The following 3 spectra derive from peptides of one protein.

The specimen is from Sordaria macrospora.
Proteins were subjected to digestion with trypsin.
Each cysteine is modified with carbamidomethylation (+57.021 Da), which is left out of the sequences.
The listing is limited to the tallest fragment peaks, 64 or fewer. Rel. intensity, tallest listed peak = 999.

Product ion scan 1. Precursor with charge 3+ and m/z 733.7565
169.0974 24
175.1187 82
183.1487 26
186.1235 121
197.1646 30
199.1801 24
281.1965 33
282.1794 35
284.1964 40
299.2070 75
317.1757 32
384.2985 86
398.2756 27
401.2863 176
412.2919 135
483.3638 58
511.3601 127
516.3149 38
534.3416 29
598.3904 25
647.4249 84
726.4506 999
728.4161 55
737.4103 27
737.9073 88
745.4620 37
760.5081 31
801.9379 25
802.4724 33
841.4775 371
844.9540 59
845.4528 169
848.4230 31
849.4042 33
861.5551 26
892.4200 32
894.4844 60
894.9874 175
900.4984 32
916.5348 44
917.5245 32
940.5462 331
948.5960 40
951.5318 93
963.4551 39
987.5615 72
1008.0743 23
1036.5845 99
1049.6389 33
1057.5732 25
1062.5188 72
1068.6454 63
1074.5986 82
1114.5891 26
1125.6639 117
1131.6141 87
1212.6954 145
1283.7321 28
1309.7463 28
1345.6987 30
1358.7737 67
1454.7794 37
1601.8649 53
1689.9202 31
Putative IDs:
- KGLIVSFGNASGKVDPLDILR	high
Annotation: 169.0974 b2-NH3+, 175.1187 y1+, 186.1235 b2+, 281.1965 b3-H2O+, 282.1794 b3-NH3+, 284.1964 int GLI, 299.2070 b3+, 384.2985 a4+, 401.2863 y3+, 412.2919 b4+, 483.3638 a5+, 511.3601 b5+, 516.3149 y4+, 598.3904 b6+, 726.4506 y6+, 737.4103 b15++, 745.4620 b7+, 802.4724 b8+, 841.4775 y7+, 844.9540 y16++, 894.4844 y17++, 916.5348 b9+, 940.5462 y8+, 987.5615 b10+, 1057.5732 b11-NH3+, 1068.6454 y9+, 1074.5986 b11+, 1114.5891 b12-NH3+, 1125.6639 y10+, 1131.6141 b12+, 1212.6954 y11+, 1283.7321 y12+, 1358.7737 b14+, 1454.7794 y14+, 1601.8649 y15+

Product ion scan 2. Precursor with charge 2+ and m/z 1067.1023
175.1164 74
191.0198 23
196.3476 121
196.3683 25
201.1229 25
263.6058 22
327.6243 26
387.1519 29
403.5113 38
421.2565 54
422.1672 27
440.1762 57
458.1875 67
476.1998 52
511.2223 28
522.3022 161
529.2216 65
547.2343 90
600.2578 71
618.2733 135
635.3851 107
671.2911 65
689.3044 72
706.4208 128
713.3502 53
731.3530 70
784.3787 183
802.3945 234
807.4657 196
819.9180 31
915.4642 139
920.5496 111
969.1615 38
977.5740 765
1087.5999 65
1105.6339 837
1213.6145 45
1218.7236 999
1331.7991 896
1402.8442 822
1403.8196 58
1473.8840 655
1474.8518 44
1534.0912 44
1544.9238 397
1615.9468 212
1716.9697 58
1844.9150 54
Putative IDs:
- ISSETAAAALLQGLTALTFVR	high
Annotation: 175.1164 y1+, 201.1229 b2+, 421.2565 y3+, 522.3022 y4+, 635.3851 y5+, 706.4208 y6+, 713.3502 b8-H2O+, 731.3530 b8+, 784.3787 b9-H2O+, 802.3945 b9+, 807.4657 y7+, 915.4642 b10+, 920.5496 y8+, 977.5740 y9+, 1105.6339 y10+, 1218.7236 y11+, 1331.7991 y12+, 1402.8442 y13+, 1473.8840 y14+, 1544.9238 y15+, 1615.9468 y16+, 1716.9697 y17+

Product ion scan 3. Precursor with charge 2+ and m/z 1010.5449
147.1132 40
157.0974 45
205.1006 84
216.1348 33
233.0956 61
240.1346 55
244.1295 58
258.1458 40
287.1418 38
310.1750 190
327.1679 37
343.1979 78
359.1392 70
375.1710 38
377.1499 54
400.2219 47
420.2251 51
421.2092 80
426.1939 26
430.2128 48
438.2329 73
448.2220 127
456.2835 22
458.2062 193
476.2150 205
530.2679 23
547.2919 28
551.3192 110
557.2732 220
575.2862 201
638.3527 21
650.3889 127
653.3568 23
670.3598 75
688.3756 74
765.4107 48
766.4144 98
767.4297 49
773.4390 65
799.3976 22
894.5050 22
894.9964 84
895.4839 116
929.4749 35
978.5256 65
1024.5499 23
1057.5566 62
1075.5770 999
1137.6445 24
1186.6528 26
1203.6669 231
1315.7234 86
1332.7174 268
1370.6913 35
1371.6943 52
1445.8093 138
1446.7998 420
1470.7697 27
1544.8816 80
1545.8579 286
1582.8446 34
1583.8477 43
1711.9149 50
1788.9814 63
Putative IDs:
- TMSGVVIEKPGGVDVLQYK	high
Annotation: 147.1132 y1+, 157.0974 int GV, 205.1006 a2+, 233.0956 b2+, 240.1346 int EK-H2O, 244.1295 int SGV, 258.1458 int EK, 310.1750 y2+, 343.1979 int SGVV, 359.1392 b4-H2O+, 375.1710 int MSGV, 377.1499 b4+, 420.2251 y3-H2O+, 421.2092 y3-NH3+, 438.2329 y3+, 448.2220 a5+, 458.2062 b5-H2O+, 476.2150 b5+, 547.2919 a6+, 551.3192 y4+, 557.2732 b6-H2O+, 575.2862 b6+, 650.3889 y5+, 670.3598 b7-H2O+, 688.3756 b7+, 765.4107 y6+, 799.3976 b8-H2O+, 894.5050 y17++, 978.5256 y9+, 1024.5499 b10-H2O+, 1057.5566 y10-H2O+, 1075.5770 y10+, 1186.6528 y11-NH3+, 1203.6669 y11+, 1332.7174 y12+, 1370.6913 b14+, 1371.6943 b14+ isotope, 1445.8093 y13+, 1544.8816 y14+, 1582.8446 b16+, 1583.8477 b16+ isotope

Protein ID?
Probable quinone oxidoreductase (SMACR_01165, A0A8S8ZBI7).

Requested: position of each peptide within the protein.
TMSGVVIEKPGGVDVLQYK (8-26), ISSETAAAALLQGLTALTFVR (120-140), KGLIVSFGNASGKVDPLDILR (245-265).

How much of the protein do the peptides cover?
The sequence coverage is 61 of 337 residues, equal to 18%.